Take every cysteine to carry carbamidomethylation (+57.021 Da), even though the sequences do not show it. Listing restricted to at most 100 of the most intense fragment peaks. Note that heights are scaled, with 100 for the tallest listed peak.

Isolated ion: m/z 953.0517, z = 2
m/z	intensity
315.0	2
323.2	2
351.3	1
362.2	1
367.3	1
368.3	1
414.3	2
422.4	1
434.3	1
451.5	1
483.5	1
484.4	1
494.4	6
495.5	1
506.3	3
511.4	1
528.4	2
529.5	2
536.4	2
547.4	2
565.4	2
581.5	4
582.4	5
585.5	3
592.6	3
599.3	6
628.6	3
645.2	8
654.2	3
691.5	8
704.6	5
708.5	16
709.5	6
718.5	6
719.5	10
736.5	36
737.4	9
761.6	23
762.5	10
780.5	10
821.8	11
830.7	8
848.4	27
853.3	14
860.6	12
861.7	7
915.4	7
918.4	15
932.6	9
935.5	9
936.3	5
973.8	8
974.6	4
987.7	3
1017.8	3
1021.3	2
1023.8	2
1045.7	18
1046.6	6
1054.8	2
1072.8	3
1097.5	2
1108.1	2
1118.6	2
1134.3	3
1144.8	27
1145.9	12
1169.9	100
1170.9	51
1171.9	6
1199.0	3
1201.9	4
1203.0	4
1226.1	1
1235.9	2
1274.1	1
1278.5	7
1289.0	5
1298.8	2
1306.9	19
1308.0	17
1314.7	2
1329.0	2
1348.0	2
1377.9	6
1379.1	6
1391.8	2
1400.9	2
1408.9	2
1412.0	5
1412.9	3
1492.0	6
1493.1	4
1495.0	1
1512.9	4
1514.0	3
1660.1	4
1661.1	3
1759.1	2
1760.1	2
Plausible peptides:
1. SLNVNAHPVIVGPITFVK - 0.99
Modified residues: none | Theoretical neutral mass: 1904.0884 Da | Bonds covered: 15 of 17 | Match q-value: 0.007 | Precursor neutral mass: 1904.089 Da | Peptide ends: one end was not made by the enzyme | Order not shown by the fragments: S1-L2, N3-V4
Explained peaks: y4 = 494.4, y4 isotope = 495.5, b6-H2O = 581.5, b6-NH3 = 582.4, y11(2+) = 585.5, b6 = 599.3, y12(2+) = 654.2, y6 = 704.6, a7 = 708.5, b7-H2O = 718.5, b7-NH3 = 719.5, b7 = 736.5, b7 isotope = 737.4, y7 = 761.6, y7 isotope = 762.5, b16(2+) = 830.7, y16(2+) = 853.3, y8 = 860.6, y8 isotope = 861.7, b9 = 932.6, y9 = 973.8, y9 isotope = 974.6, a10 = 1017.8, b10 = 1045.7, b10 isotope = 1046.6, y10 = 1072.8, b11 = 1144.8, b11 isotope = 1145.9, y11 = 1169.9, y11 isotope = 1170.9, y12-H2O = 1289.0, b13 = 1298.8, y12 = 1306.9, y12 isotope = 1308.0, y13 = 1377.9, b14 = 1412.0, b14 isotope = 1412.9, y14 = 1492.0, y14 isotope = 1493.1, b15-H2O = 1495.0, b15 = 1512.9, b15 isotope = 1514.0, b16 = 1660.1, b16 isotope = 1661.1, b17 = 1759.1, b17 isotope = 1760.1

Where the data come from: The sample was taken from Staphylococcus aureus subsp. aureus str. Newman. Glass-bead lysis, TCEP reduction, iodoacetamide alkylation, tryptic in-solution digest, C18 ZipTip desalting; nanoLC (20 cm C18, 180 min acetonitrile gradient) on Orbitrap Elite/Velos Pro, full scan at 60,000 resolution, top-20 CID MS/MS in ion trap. Recorded for this sample: strain: Newman; material: cells; medium: chemically defined medium without methionine; treatment: methionine addition after methionine deprivation; dose: 10 mM methionine. For digestion, trypsin was used. Low-resolution MS/MS; allow 0.5 m/z on fragment masses.